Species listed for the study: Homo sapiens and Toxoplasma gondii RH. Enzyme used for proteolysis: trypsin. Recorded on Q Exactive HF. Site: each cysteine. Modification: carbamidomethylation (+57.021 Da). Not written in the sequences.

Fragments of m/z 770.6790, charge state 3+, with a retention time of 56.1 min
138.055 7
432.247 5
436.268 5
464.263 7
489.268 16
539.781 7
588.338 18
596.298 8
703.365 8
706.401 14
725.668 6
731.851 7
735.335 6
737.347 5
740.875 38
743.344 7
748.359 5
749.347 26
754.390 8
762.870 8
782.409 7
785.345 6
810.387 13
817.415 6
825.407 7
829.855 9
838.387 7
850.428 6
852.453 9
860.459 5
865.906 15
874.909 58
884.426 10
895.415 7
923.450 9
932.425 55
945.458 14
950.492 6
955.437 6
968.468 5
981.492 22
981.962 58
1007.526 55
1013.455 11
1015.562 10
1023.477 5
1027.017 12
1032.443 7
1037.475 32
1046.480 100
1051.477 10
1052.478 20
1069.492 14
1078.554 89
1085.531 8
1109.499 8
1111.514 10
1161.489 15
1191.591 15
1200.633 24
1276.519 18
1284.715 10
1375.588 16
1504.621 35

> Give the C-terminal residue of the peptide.
K (lysine).

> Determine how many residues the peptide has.
Its length is 20 residues.

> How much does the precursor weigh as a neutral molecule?
Evaluating 3 × (m/z − 1.00728) gives 2309.015 Da.

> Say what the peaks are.
y4 (432.247), y5 +G (489.268), y6 +V (588.338), y7 +D (703.365), y8 +N (817.415), y14^2 (810.387), y15^2 +E (874.909), y16^2 +D (932.425), y17^2 +V (981.962), y18^2 +E (1046.480), y15-H2O^2 (865.906), y18-H2O^2 (1037.475), precursor-CH4SO^3 (749.347)

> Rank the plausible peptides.
AM[Oxidation]EVDERPQEEYNDVGGLDK
Conf.: very strong

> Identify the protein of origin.
26S protease regulatory subunit 6a, putative (BN1205_007470, A0A125YWY4, Toxoplasma gondii), residues 161 to 180.